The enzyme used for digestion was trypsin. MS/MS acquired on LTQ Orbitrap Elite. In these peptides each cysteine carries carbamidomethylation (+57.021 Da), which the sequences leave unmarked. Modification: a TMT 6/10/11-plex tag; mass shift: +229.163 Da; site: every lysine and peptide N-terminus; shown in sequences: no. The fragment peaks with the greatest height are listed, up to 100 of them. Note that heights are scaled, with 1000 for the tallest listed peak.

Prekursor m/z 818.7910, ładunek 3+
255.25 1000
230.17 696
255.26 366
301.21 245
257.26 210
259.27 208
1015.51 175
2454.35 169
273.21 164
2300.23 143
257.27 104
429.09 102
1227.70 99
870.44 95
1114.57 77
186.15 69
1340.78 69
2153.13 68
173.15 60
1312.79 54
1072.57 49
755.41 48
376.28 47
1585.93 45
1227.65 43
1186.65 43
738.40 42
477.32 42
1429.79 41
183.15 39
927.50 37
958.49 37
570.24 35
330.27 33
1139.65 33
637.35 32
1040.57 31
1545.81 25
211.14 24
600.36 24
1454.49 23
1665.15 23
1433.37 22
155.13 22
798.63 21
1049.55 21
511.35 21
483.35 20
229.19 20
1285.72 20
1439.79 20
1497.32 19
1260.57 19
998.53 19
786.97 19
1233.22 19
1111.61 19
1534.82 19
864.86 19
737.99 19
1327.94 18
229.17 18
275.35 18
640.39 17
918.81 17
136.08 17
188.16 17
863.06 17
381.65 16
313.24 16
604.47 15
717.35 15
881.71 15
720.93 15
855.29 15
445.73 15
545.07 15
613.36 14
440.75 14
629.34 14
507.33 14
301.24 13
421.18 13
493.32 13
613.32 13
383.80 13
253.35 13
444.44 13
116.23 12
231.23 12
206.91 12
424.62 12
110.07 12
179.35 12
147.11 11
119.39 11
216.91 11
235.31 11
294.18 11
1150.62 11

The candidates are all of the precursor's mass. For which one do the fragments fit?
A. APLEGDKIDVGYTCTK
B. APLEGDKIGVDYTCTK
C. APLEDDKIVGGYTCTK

C: APLEDDKIVGGYTCTK. b and y ions with a match: 8 for A, 7 for B and 14 for C.

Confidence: near certain, 99%
Assigned peaks: 230.17 -> tag ion, 301.21 -> b1, 1015.51 -> y7, 2454.35 -> precursor, 273.21 -> a1, 1227.70 -> b7, 870.44 -> b6, 1114.57 -> y8, 1340.78 -> b8, 1312.79 -> a8, 755.41 -> b5, 376.28 -> y1, 738.40 -> y4, 477.32 -> y2, 927.50 -> internal PLEDDK, 958.49 -> y6, 570.24 -> internal PLEDD, 637.35 -> y3, 511.35 -> b3, 483.35 -> a3, 640.39 -> b4, 136.08 -> imm. Y